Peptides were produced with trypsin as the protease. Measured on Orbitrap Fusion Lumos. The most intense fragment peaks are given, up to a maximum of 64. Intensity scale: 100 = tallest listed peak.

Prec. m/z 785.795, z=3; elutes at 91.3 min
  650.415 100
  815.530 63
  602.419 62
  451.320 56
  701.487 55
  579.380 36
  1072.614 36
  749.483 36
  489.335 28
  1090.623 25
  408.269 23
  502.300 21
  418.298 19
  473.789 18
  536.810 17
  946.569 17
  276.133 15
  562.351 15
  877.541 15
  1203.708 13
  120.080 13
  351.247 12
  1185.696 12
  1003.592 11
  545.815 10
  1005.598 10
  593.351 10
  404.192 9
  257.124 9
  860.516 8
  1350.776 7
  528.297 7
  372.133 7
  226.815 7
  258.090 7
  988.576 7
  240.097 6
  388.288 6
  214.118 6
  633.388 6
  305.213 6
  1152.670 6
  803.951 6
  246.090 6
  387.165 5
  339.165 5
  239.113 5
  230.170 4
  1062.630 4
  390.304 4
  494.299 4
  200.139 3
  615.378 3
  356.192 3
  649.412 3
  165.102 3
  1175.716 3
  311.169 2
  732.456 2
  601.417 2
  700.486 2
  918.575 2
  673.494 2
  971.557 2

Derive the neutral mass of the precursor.
The expression (m/z − 1.00728) × 3 evaluates to 2354.363 Da.

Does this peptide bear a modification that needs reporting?
Yes, it bears a TMTpro tag on the N-terminus and a TMTpro tag on K16.

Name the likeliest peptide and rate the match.
[TMTpro]-IAIVNMGSLFQQVAQK[TMTpro]
Posterior probability: 0.99

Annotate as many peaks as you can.
650.415 y3 | 815.530 b5 | 602.419 b3 | 451.320 y1 | 701.487 b4 | 579.380 y2 | 1072.614 b8-H2O | 749.483 y4 | 489.335 b2 | 1090.623 b8 | 418.298 b1 | 946.569 b6 | 276.133 FQ internal | 562.351 y2-NH3 | 877.541 y5 | 1203.708 b9 | 120.080 F immonium | 1185.696 b9-H2O | 1003.592 b7 | 1005.598 y6 | 404.192 FQQ internal | 257.124 QQ internal | 860.516 y5-NH3 | 1350.776 b10 | 988.576 y6-NH3 | 214.118 VN internal | 305.213 whole tag | 1152.670 y7 | 246.090 NM internal | 1062.630 a8 | 390.304 a1 | 356.192 QQV internal | 1175.716 a9 | 732.456 y4-NH3 | 918.575 a6 | 673.494 a4